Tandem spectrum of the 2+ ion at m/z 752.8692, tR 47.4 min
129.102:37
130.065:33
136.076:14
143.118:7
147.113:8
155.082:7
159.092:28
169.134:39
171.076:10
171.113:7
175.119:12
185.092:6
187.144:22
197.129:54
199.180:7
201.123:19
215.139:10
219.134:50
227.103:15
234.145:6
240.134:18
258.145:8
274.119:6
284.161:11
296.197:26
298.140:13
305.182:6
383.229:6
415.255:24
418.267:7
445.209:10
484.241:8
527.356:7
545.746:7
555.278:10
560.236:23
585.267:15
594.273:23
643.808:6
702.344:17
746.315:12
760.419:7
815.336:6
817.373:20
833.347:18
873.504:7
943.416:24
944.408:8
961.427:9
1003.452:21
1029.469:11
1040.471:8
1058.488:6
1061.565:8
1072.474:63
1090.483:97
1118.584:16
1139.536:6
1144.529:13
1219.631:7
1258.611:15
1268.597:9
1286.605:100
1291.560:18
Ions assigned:
219.134: y2 +VT
415.255: y4 +PV
258.145: b2 +KE
484.241: b4 +PE
555.278: b5 +A
702.344: b6 +F
817.373: b7 +D
1003.452: b8 +W
1090.483: b9 +S
545.746: b9²⁺
594.273: b10²⁺ +P
1286.605: b11 +V
643.808: b11²⁺
201.123: y2-H2O
240.134: b2-H2O
1072.474: b9-H2O
585.267: b10-H2O²⁺
1268.597: b11-H2O
1258.611: a11
169.134: int PV-CO
185.092: int SP
197.129: int PV
227.103: int EP
274.119: int WS
284.161: int SPV
296.197: int PVV
298.140: int PEA
383.229: int SPVV
445.209: int PEAF
560.236: int PEAFD
746.315: int PEAFDW
159.092: immonium W
First choice: KEPEAFDWSPVVT, 0.99
Modifications: none; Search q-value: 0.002; Source protein: Nicotinamide N-methyltransferase (NNMT, P40261); Location: 100-112; Taxon: Homo sapiens; Termini: one end was not made by the enzyme

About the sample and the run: Taxonomy: Homo sapiens. enzyme=trypsin. Tandem mass spectra were obtained on Orbitrap Fusion Lumos by means of HCD fragmentation.